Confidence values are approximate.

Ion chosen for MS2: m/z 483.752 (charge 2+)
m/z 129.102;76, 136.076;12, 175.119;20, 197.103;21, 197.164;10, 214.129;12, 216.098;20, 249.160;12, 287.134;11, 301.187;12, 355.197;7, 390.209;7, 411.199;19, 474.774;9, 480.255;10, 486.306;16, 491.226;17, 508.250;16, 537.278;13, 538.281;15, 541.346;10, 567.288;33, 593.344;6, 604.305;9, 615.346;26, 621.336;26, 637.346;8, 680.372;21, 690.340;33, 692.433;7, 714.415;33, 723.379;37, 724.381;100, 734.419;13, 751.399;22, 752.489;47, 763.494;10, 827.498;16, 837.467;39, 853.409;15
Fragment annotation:
175.119  y1 +R
480.255  y4 +YAA
567.288  y5 +S
680.372  y6 +L
216.098  b2 +TN
287.134  b3 +A
136.076  immonium Y
Likeliest peptide: TNALSYAAR
Match confidence: confident
Explained intensity: 15% | Backbone bonds with an ion: 5 of 8 | Species: Akkermansia muciniphila | Measured neutral mass: 965.489 Da | Order not shown by the fragments: T1-N2, Y6-A8

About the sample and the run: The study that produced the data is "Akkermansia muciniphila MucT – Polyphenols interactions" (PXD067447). This sample is of Akkermansia muciniphila ATCC BAA-835 origin. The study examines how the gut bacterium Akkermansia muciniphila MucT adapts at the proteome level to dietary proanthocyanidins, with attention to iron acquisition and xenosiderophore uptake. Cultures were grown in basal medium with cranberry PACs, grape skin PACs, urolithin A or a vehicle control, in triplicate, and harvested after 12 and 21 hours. Recorded for this sample: strain: MucT (ATCC BAA-835); material: cells; medium: basal medium; treatment: vehicle control; time: 12 h. Digest: trypsin. Setup: Orbitrap Exploris 480, HCD.